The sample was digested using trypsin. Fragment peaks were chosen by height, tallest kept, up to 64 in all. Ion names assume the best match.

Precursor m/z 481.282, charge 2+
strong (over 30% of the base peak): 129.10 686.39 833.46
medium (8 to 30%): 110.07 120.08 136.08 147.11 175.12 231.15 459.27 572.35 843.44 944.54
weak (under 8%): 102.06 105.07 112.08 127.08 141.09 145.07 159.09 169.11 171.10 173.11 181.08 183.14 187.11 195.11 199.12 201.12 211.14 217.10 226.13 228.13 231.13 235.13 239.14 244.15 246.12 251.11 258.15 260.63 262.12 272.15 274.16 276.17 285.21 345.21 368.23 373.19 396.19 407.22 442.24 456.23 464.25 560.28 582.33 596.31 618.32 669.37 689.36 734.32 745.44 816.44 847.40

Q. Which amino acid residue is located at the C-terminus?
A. Arginine, R.

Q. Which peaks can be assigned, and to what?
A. 120.08 imm. F; 175.12 y1; 262.12 internal FN; 276.17 b2; 373.19 b3-NH3; 442.24 y4-NH3; 459.27 y4; 572.35 y5; 669.37 y6-NH3; 686.39 y6; 816.44 y7-NH3; 833.46 y7

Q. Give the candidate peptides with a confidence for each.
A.
#1 KFNINAVR - 99%